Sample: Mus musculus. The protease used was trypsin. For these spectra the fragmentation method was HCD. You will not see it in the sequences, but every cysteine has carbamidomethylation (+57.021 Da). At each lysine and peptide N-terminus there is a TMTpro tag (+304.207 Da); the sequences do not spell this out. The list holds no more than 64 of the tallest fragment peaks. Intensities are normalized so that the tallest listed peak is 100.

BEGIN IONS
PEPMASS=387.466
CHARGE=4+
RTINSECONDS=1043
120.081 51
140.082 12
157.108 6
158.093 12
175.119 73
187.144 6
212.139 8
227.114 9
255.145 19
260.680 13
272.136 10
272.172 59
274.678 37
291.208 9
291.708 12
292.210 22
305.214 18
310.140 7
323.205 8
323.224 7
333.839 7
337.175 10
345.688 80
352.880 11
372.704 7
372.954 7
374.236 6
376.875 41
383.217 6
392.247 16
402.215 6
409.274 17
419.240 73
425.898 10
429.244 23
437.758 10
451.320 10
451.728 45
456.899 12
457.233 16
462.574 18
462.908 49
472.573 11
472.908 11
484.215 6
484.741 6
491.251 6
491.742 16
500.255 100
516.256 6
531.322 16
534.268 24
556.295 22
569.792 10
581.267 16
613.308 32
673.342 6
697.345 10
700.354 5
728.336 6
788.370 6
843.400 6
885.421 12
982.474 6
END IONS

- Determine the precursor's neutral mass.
  (m/z − 1.00728) × 4 = 1545.835 Da.

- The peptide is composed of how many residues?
  It has 10 residues.

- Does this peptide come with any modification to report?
  None.

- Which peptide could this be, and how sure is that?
  SRPPDRDFPR (confidence 99%)

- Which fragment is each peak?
  500.255: y8(2+), 345.688: y5(2+), 419.240: y3, 175.119: y1, 272.172: y2, 120.081: F immonium, 451.728: y7(2+), 376.875: b7(3+), 274.678: b2(2+), 534.268: y4, 429.244: b5(2+), 556.295: b7-17(2+), 255.145: y2-17, 305.214: cleaved tag, 491.742: y8-17(2+), 531.322: b2-17, 392.247: b1, 581.267: internal PPDRD, 158.093: y1-17, 885.421: y7-17, 272.136: internal DR, 569.792: y9-17(2+), 425.898: b8(3+), 337.175: y5-17(2+), 323.205: b3(2+), 333.839: y8(3+), 310.140: internal PPD, 157.108: y1-18, 516.256: y4-18, 491.251: y8-18(2+), 402.215: y3-17, 673.342: y5-17, 982.474: y8-17, 728.336: internal PPDRDF, 788.370: y6-17, 484.215: internal PDRD

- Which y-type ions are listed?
  y1, y2, y3, y4, y5, y7 and y8.

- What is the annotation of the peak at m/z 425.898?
  The peak at m/z 425.898 comes from b8(3+), that is, the first 8 residues (SRPPDRDF), charge 3+.